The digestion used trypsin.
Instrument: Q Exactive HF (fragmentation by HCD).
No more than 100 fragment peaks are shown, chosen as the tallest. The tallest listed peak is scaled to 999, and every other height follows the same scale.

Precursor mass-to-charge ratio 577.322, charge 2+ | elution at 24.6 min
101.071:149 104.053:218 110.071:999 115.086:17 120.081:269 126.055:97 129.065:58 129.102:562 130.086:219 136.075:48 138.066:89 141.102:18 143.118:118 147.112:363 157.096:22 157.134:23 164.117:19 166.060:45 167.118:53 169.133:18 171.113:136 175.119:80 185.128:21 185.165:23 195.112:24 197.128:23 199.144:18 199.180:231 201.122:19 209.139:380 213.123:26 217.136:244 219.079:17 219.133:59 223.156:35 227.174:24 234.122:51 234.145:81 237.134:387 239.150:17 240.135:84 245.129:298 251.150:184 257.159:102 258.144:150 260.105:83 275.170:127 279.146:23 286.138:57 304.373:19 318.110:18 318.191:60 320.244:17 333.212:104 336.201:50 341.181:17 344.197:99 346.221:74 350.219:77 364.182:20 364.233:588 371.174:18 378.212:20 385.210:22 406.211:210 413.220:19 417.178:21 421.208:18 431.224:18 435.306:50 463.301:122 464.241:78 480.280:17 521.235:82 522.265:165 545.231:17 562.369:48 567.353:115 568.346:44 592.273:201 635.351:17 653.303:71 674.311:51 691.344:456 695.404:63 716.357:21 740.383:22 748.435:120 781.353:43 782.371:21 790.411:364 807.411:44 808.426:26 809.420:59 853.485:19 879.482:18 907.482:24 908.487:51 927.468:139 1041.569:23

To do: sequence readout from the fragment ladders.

Neutral mass 1152.629 Da (precursor m/z 577.322, 2+).

y ions, from the C-terminus, starting at water plus a proton (19.018):
y1 147.112: +128.094 = K
y2 275.170: +128.058 = Q
y3 406.211: +131.041 = M
y4 521.235: +115.024 = D
y5 592.273: +71.038 = A
y6 691.344: +99.071 = V
y7 790.411: +99.067 = V
y8 927.468: +137.057 = H
Step from the last y ion to MH+: 226.17 = perhaps L/I + L/I

b fragments, read from the N-terminus, starting with one proton (1.007):
b2 227.174: +226.167 = perhaps L/I + L/I
b3 364.233: +137.059 = H
b4 463.301: +99.068 = V
b5 562.369: +99.068 = V
b? 748.435: +186.066 = perhaps W, or A + D, or E + G (order unknown)
End of the b ladder to MH+ - H2O: 387.19 = unidentified residues

Sequence with mass gaps: [gap 226.167]HVVADMQK.

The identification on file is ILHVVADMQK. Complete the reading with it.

IL weighs 226.168, for the gap of 226.167.
Whole peptide: calculated 1152.633 Da, measured 1152.629.

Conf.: very high
Identified fragments: 101.071 = imm(Q) | 104.053 = imm(M) | 110.071 = imm(H) | 129.102 = y1-H2O | 130.086 = y1-NH3 | 143.118 = internal VA-CO | 147.112 = y1 | 171.113 = internal VA | 199.144 = internal VV | 199.180 = a2 | 209.139 = internal HV-CO | 223.156 = internal LH-CO | 227.174 = b2 | 237.134 = internal HV | 251.150 = internal LH | 257.159 = y2-H2O | 258.144 = y2-NH3 | 260.105 = internal MQ | 275.170 = y2 | 286.138 = internal VAD | 318.110 = internal ADM | 336.201 = internal HVV | 346.221 = b3-H2O | 350.219 = internal LHV | 364.233 = b3 | 385.210 = internal VVAD | 406.211 = y3 | 417.178 = internal VADM | 435.306 = a4 | 463.301 = b4 | 464.241 = y8²⁺ | 521.235 = y4 | 562.369 = b5 | 592.273 = y5 | 674.311 = y6-NH3 | 691.344 = y6 | 748.435 = b7 | 790.411 = y7 | 927.468 = y8